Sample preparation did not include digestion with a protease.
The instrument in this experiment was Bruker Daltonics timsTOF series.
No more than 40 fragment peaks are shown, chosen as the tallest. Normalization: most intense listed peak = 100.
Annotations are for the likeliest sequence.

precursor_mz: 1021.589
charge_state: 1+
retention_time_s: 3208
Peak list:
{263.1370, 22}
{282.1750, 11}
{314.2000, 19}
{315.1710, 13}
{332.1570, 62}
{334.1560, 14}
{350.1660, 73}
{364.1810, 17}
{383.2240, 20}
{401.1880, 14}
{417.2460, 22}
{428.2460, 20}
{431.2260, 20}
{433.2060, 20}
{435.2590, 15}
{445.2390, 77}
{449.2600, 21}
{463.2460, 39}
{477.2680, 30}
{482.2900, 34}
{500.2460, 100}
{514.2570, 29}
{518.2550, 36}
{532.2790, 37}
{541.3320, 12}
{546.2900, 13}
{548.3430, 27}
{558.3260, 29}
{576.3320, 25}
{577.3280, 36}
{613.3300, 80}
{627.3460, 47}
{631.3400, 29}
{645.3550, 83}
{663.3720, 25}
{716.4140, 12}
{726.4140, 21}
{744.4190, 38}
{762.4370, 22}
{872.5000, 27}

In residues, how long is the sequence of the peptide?
9 residues long.

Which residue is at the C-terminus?
L/I, leucine or isoleucine.

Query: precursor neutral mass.
Multiplying (m/z − 1.00728) by 1 gives a neutral mass of 1020.582 Da.

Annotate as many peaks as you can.
263.14: b_2 | 314.20: internal SII | 350.17: b_3 | 364.18: internal YSI | 428.25: y_4-H2O | 435.26: a_4 | 445.24: b_4-H2O | 463.25: b_4 | 477.27: internal YSII | 541.33: y_5-H2O | 548.34: a_5 | 558.33: b_5-H2O | 576.33: b_5 | 645.36: b_6-H2O | 663.37: b_6 | 744.42: b_7-H2O | 762.44: b_7 | 872.50: b_8-H2O

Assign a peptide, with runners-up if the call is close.
VYSIISVQL [98%]